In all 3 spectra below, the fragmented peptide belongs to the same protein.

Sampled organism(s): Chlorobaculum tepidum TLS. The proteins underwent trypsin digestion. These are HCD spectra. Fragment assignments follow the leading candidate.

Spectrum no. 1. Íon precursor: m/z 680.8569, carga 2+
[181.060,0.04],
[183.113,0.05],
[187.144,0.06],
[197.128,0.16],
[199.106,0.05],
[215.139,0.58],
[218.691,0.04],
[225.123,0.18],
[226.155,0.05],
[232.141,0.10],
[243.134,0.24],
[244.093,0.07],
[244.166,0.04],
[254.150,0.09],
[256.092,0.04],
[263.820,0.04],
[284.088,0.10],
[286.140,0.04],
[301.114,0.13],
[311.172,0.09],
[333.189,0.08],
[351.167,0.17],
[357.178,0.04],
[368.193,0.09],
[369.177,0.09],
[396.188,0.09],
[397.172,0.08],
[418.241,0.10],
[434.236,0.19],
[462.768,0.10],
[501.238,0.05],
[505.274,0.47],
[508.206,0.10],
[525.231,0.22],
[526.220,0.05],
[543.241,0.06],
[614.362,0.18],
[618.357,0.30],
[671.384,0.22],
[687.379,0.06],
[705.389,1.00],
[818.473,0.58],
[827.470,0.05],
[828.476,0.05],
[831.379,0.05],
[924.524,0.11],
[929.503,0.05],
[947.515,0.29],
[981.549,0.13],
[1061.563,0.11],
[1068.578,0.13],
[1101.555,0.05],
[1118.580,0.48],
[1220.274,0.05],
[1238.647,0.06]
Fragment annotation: 215.14 -> a2, 225.12 -> b2-18, 232.14 -> y2, 243.13 -> b2, 244.09 -> int. NE, 301.11 -> int. GNE, 333.19 -> y3, 357.18 -> int. NEL, 396.19 -> b4-18, 397.17 -> b4-17, 434.24 -> y4, 505.27 -> y5, 525.23 -> b5-18, 526.22 -> b5-17, 543.24 -> b5, 618.36 -> y6, 687.38 -> y7-18, 705.39 -> y7, 818.47 -> y8, 929.50 -> y9-18, 947.52 -> y9, 1061.56 -> y10, 1101.56 -> y11-17, 1118.58 -> y11
Possible sequences:
  ELGNELSIATTGR: very high

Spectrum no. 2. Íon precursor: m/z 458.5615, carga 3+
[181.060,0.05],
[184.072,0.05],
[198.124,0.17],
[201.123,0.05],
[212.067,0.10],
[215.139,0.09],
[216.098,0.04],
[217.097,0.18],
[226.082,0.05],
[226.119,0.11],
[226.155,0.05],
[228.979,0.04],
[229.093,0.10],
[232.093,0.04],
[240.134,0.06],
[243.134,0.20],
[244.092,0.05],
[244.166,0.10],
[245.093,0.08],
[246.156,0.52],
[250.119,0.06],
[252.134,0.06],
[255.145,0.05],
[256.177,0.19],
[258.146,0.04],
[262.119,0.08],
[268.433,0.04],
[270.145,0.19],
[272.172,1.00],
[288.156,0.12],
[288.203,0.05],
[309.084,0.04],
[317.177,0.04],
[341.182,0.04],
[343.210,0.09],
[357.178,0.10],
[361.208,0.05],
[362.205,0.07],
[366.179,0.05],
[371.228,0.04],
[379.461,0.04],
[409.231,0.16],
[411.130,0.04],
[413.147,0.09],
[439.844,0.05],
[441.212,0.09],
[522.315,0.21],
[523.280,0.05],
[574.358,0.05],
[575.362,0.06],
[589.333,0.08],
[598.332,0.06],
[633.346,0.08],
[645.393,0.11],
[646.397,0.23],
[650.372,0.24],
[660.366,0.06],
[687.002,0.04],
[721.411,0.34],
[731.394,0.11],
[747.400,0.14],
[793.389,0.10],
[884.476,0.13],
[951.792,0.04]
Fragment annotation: 245.09 -> b2-17, 255.15 -> y2-17, 262.12 -> b2, 272.17 -> y2, 317.18 -> y5-17^2, 361.21 -> y6^2, 409.23 -> y3, 522.32 -> y4, 633.35 -> y5-17, 650.37 -> y5, 721.41 -> y6, 884.48 -> y7
Possible sequences:
  FNNNYAQLHPR: very high

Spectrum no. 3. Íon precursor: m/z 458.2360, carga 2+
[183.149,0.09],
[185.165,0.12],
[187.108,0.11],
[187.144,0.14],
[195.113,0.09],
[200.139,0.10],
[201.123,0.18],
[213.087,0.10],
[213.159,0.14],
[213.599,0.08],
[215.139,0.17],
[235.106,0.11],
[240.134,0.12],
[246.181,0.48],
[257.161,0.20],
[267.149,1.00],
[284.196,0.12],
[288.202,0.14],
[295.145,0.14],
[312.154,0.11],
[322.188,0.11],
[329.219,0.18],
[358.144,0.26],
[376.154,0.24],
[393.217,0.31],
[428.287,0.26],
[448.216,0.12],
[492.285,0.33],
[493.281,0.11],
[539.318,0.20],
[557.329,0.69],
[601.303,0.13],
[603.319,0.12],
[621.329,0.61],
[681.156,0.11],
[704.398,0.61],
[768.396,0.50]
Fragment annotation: 246.18 -> y2, 267.15 -> a2, 295.15 -> b2, 329.22 -> y3-64, 358.14 -> int. EVM(+15.99)-18, 376.15 -> int. EVM(+15.99), 393.22 -> y3, 428.29 -> y4-64, 492.29 -> y4, 557.33 -> y5-64, 603.32 -> y5-18, 621.33 -> y5, 704.40 -> y6-64, 768.40 -> y6
Possible sequences:
  FFEVM(+15.99)VK: very high

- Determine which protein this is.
  Hydrogenase/sulfur reductase, alpha subunit (hydA, Q8KB95).

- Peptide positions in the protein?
  FFEVMVK (43-49), ELGNELSIATTGR (144-156), FNNNYAQLHPR (273-283).

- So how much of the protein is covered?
  That is 31 of 424 residues, so 7%.